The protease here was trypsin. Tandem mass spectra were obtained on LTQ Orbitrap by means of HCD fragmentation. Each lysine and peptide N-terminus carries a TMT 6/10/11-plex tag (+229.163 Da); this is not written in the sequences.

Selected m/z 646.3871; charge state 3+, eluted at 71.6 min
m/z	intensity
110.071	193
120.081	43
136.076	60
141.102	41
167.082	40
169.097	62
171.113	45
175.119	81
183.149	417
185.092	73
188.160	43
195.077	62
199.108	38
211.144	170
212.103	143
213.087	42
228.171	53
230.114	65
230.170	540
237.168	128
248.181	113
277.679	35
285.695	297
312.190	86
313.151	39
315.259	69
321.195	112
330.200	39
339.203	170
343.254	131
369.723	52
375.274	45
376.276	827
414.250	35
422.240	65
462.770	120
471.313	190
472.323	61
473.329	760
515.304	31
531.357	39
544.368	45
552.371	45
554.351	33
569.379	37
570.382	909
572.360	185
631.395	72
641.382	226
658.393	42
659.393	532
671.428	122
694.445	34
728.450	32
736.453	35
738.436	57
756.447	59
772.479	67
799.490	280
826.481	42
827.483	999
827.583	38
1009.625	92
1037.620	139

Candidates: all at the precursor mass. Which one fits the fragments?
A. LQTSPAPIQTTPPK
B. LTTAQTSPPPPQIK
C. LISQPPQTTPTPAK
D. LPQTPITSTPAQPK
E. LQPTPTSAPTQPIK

A fits best. The number of matched b and y ions is 14 for A, 2 for B, 4 for C, 4 for D and 3 for E.

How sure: almost certain, 99%
Ion assignments: 141.102: internal-PA-CO | 167.082: internal-SP-H2O | 169.097: internal-PA | 171.113: internal-TP-CO | 183.149: internal-PI-CO | 185.092: internal-SP | 199.108: internal-TP | 211.144: internal-PI | 212.103: internal-QT-H2O | 230.114: internal-QT | 230.170: cleaved tag | 237.168: y2^2 | 285.695: y3^2 | 315.259: a1 | 339.203: internal-PIQ | 343.254: b1 | 376.276: y1 | 471.313: b2 | 473.329: y2 | 544.368: a3 | 552.371: y3-H2O | 554.351: b3-H2O | 570.382: y3 | 572.360: b3 | 631.395: a4 | 641.382: b4-H2O | 659.393: b4 | 671.428: y4 | 728.450: a5 | 738.436: b5-H2O | 756.447: b5 | 772.479: y5 | 799.490: a6 | 827.483: b6 | 1009.625: a8 | 1037.620: b8